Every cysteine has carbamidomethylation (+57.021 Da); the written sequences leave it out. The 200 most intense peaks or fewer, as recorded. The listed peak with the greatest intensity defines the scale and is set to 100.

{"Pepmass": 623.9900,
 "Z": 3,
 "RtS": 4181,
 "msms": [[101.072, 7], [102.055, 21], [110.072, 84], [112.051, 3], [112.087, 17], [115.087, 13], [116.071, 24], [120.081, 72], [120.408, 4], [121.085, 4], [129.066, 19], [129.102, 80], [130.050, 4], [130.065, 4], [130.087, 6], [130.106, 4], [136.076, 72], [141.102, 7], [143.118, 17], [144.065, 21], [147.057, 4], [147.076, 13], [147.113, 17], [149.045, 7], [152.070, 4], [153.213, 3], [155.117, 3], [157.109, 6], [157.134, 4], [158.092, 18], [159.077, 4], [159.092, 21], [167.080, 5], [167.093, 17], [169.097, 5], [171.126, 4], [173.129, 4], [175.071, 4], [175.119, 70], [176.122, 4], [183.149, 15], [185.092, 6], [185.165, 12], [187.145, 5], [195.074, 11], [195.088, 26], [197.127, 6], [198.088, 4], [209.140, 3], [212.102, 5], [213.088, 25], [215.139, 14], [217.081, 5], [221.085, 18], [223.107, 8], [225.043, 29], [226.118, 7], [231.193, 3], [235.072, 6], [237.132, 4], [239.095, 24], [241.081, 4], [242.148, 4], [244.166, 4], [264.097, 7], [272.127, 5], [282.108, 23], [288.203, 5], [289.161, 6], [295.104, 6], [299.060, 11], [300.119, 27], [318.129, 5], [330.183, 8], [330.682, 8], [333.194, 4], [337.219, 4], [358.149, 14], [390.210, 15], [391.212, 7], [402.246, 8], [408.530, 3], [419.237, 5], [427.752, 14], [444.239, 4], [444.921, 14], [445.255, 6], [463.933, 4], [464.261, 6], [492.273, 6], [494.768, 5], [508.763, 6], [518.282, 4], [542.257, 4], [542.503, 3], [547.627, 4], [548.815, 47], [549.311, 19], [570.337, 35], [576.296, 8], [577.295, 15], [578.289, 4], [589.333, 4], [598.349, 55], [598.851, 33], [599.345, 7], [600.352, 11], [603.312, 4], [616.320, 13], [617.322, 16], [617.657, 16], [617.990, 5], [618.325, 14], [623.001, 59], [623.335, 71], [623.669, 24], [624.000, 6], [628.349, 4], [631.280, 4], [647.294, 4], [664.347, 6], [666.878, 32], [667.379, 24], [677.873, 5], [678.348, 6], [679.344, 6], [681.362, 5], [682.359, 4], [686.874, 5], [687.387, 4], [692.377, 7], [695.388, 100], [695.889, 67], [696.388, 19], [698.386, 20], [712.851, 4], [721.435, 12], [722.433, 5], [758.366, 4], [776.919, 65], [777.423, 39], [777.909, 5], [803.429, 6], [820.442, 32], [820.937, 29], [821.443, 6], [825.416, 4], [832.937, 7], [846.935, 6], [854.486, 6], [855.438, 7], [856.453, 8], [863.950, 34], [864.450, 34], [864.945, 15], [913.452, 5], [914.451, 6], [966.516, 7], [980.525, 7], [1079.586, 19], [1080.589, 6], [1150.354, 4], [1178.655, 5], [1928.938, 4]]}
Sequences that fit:
* (ac)-TSSYGHVLERQPALGGR (high, 99%)
Monoisotopic mass: 1868.9493 Da; Precursor mass error: -0.6 ppm; Protein: Paired mesoderm homeobox protein 1 (PRRX1, P54821); Location: 2-18; Residues whose order the peaks leave open: P12-A13
Assigned peaks: 175.119 y1, 289.161 y3, 402.246 y4, 570.337 y6, 698.386 y7, 854.486 y8, 427.752 y8^2, 492.273 y9^2, 548.815 y10^2, 598.349 y11^2, 666.878 y12^2, 695.388 y13^2, 776.919 y14^2, 518.282 y14^3, 820.442 y15^2, 863.950 y16^2, 144.065 b1, 318.129 b3, 157.109 y1-H2O, 158.092 y1-NH3, 681.362 y7-NH3, 419.237 y8-NH3^2, 966.516 y9-NH3, 1079.586 y10-NH3, 1178.655 y11-NH3, 686.874 y13-NH3^2, 855.438 y16-NH3^2, 213.088 b2-H2O, 300.119 b3-H2O, 116.071 a1, 141.102 internal PA-CO, 147.076 internal SS-CO, 167.093 internal GH-CO, 169.097 internal PA, 175.071 internal SS, 195.088 internal GH, 209.140 internal HV-CO, 226.118 internal QP, 237.132 internal HV, 242.148 internal ALG, 358.149 internal YGH, 101.072 immonium Q, 102.055 immonium E, 110.072 immonium H, 112.087 immonium R-NH3, 136.076 immonium Y, 176.122 y1+i, 598.851 y11^2+i, 667.379 y12^2+i, 695.889 y13^2+i, 696.388 y13^2+2i, 777.423 y14^2+i, 820.937 y15^2+i, 821.443 y15^2+2i, 864.450 y16^2+i, 864.945 y16^2+2i, 1080.589 y10-NH3+i

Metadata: This one is from Homo sapiens. Experimental condition: material: fibroblast cells; treatment: interleukin 1-beta; extract: nuclear protein fraction; method: data-dependent LC-MS/MS, Q Exactive, label-free. Digestion: trypsin. Precursor fragmentation: HCD.